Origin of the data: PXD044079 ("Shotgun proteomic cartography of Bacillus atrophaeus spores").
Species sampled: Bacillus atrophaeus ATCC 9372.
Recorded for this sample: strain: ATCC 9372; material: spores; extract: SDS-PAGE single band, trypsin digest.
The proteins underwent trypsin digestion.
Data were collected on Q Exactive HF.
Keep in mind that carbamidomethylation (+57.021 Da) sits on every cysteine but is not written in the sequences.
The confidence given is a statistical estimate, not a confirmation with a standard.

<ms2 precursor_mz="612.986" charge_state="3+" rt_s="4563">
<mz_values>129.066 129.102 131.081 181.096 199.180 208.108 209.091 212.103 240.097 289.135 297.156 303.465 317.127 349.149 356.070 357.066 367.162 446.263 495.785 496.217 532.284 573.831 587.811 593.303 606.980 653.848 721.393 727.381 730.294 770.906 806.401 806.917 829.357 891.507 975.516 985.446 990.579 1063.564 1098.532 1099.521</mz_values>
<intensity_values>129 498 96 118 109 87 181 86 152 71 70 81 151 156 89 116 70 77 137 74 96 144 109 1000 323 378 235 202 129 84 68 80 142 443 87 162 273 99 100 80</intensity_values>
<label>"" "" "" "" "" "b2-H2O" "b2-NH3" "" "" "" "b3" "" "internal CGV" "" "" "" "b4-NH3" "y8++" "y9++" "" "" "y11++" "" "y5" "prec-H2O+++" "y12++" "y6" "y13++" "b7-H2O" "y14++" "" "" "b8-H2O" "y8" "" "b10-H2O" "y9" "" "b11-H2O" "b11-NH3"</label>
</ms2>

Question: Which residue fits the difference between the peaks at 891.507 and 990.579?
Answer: The separation is 99.072, consistent with valine (V) at residue mass 99.068.

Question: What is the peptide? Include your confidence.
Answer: QPASFCGVVGLKPTYGR
Confidence in the match: 0.99

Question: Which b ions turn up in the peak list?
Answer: b3.

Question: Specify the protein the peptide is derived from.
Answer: Glutamyl-tRNA(Gln) amidotransferase subunit A (gatA, A0ABM5LTF3), residues 181 to 197.

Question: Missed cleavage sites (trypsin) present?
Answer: No.